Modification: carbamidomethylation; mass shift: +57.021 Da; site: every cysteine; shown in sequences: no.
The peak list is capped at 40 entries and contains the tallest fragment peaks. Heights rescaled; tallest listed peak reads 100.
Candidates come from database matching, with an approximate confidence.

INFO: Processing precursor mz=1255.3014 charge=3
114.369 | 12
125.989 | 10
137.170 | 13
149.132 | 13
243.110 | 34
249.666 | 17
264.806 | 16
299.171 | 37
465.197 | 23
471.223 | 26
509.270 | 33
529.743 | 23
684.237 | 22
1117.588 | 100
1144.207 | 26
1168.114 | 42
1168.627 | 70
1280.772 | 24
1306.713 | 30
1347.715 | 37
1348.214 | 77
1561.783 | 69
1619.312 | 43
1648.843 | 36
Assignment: GIQNIDPESDPYVTPGSVLGGTATSPIVDTDHQLLR with an M+1 precursor 0.60; none of these 0.40
Matched peaks:
- internal QN, 243.11
- b_3, 299.17
- internal QNID, 471.22
- b_5-NH3, 509.27
- y_22²⁺, 1117.59
- y_23²⁺, 1168.11
- y_11, 1306.71
- y_26²⁺, 1347.72
- y_26²⁺ iso1, 1348.21
- y_30²⁺, 1561.78
- y_31²⁺, 1619.31
- y_15-H2O, 1648.84

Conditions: The sample is from Homo sapiens. Proteolytic enzyme: trypsin. MS/MS fragmentation: HCD.